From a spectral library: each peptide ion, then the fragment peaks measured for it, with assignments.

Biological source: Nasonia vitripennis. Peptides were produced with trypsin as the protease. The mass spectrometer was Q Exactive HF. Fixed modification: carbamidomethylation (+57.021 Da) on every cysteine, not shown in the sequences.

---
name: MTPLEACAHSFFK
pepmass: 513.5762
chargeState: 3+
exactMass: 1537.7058
masses: [107.049, 110.072, 120.081, 129.102, 130.065, 130.086, 136.075, 147.044, 147.112, 157.133, 160.079, 169.133, 171.112, 173.128, 175.086, 175.118, 183.112, 183.149, 187.107, 197.127, 199.180, 201.123, 205.100, 211.143, 215.138, 217.097, 227.174, 228.134, 229.117, 233.093, 233.164, 234.123, 249.123, 260.196, 262.118, 339.164, 357.106, 357.175, 407.265, 428.259, 436.211, 504.250, 539.742, 550.294, 552.225, 605.284, 622.363, 634.391, 653.818, 672.398, 685.402, 697.385, 745.420, 763.432, 795.444, 796.460, 801.444, 896.403, 910.479, 911.479, 920.492, 921.481, 967.444, 1096.482]
heights: [11, 20, 100, 78, 16, 29, 84, 16, 57, 14, 36, 10, 12, 28, 13, 28, 11, 30, 14, 12, 31, 45, 27, 19, 15, 15, 10, 12, 16, 17, 10, 63, 14, 19, 12, 9, 9, 10, 16, 11, 13, 11, 9, 10, 11, 11, 9, 22, 15, 9, 17, 9, 10, 52, 11, 17, 22, 9, 12, 26, 24, 19, 10, 12]
annotation: [null, "imm H", "imm F", "y1-H2O", null, "y1-NH3", null, null, "y1", null, null, null, null, null, null, null, null, null, null, null, null, null, "a2", null, null, null, null, null, null, "b2", null, null, null, null, null, null, null, null, null, null, "y11(3+)", null, "y9-H2O(2+)", null, null, "y10(2+)", null, null, "y11(2+)", null, null, null, null, null, null, null, null, "y7", null, null, null, null, "y8", "y9"]
How sure: firm, 99%

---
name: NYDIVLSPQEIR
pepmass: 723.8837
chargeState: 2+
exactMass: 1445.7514
masses: [101.071, 110.072, 120.081, 129.102, 130.086, 133.043, 136.076, 146.060, 147.113, 159.091, 173.128, 175.119, 185.164, 191.082, 201.123, 202.082, 213.160, 214.118, 226.118, 228.134, 229.118, 233.092, 250.118, 261.087, 270.143, 276.167, 278.113, 279.121, 288.201, 302.504, 328.186, 348.188, 355.159, 375.129, 376.113, 383.228, 392.180, 393.140, 478.225, 489.200, 506.224, 531.273, 560.273, 577.294, 588.263, 604.306, 605.290, 625.325, 642.358, 647.389, 691.347, 712.354, 729.389, 819.379, 825.444, 842.473, 887.437, 926.490, 932.468, 941.541, 971.567, 1045.546, 1054.625, 1169.655]
heights: [6, 8, 27, 23, 5, 5, 34, 4, 5, 2, 7, 19, 5, 3, 19, 6, 6, 5, 6, 2, 10, 9, 60, 14, 3, 8, 86, 9, 14, 4, 7, 2, 2, 8, 8, 3, 7, 86, 6, 4, 23, 3, 8, 5, 2, 3, 12, 5, 45, 8, 2, 2, 82, 3, 2, 100, 6, 2, 3, 93, 4, 3, 28, 47]
annotation: ["imm Q", null, null, null, null, null, "imm Y", null, null, null, "internal-LS-CO", "y1", "internal-IV-CO", null, "internal-LS", null, "internal-IV", null, "internal-PQ", null, "internal-DI", null, "a2", "b2-NH3", null, null, "b2", null, "y2", null, "internal-DIV", null, "internal-PQE", "b3-H2O", "b3-NH3", null, "internal-YDI", "b3", null, "b4-NH3", "b4", null, null, "a5", "b5-NH3", null, "b5", "y5-NH3", "y5", null, null, null, "y6", null, "y7-NH3", "y7", null, null, null, "y8", null, null, "y9", "y10"]
How sure: firm, 99%